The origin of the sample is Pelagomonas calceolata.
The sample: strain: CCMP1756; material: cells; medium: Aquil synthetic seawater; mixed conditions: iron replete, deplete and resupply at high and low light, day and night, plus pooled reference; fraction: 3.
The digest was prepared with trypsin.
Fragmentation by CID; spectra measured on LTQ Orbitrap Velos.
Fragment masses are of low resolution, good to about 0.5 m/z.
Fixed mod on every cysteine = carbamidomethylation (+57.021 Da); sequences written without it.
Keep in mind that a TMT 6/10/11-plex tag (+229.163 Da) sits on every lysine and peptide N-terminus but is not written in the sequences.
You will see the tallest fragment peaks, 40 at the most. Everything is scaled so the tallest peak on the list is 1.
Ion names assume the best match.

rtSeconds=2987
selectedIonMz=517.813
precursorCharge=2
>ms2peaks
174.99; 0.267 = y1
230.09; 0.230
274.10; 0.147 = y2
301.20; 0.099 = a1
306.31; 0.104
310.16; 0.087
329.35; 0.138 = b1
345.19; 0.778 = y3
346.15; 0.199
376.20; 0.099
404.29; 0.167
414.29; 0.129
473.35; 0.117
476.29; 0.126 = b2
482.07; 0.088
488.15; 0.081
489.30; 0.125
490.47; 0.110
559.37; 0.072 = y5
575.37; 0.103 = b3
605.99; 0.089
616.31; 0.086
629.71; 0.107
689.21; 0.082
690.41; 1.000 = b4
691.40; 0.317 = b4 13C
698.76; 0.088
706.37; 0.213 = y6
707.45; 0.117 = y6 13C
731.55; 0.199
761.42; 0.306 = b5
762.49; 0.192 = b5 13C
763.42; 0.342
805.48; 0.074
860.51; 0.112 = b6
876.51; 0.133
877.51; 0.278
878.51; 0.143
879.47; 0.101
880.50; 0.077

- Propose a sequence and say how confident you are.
  1. VFVDAVR - 99%

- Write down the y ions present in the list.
  y1, y2, y3, y5 and y6.

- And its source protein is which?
  Nucleoporin Nup133/Nup155-like N-terminal domain-containing protein (PCAL00307_LOCUS15629, A0A7S4A0V2), residues 158 to 164; the same sequence is also encoded elsewhere (other genes: 1).

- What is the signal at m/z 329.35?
  The identity of the m/z 329.35 peak is b1: the first residue (V), charge 1+.

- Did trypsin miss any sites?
  Missed sites: 0.